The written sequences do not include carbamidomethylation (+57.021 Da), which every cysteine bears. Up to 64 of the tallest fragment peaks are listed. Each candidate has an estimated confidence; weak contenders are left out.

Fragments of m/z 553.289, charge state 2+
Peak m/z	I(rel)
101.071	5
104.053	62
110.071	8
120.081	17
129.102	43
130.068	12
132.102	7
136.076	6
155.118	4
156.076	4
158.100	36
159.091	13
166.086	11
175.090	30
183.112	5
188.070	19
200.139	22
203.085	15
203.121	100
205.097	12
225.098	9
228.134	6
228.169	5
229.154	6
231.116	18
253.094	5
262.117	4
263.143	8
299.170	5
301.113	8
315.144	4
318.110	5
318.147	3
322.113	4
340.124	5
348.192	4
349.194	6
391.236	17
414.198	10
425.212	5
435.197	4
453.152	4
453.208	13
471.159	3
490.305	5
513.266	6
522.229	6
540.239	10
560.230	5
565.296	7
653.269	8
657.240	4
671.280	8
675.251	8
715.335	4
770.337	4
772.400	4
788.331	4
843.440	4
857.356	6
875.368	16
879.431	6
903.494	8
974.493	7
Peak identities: 132.102 -> y(1) | 263.143 -> y(2) | 391.236 -> y(3) | 490.305 -> y(4) | 903.494 -> y(8) | 203.085 -> b(2) | 318.110 -> b(3) | 715.335 -> b(7) | 843.440 -> b(8) | 175.090 -> a(2) | 299.170 -> internal GQL | 301.113 -> internal N[Deamidated]GQ | 414.198 -> internal N[Deamidated]GQL | 101.071 -> Imm-Q | 104.053 -> Imm-M
What it could be:
1. MAN[Deamidated]GQLVKML, probability 0.90
PTMs: deamidation on N3
Molecular formula: C47H84N12O14S2
Intensity explained: 27%
Cleavages seen: 6 of 9
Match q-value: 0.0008
Precursor neutral mass: 1104.563 Da

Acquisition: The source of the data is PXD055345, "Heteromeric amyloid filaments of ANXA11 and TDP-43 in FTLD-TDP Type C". Sample from Homo sapiens. Digestion: chymotrypsin. Mass spectrometer: Q Exactive Plus. Fragmentation method: HCD.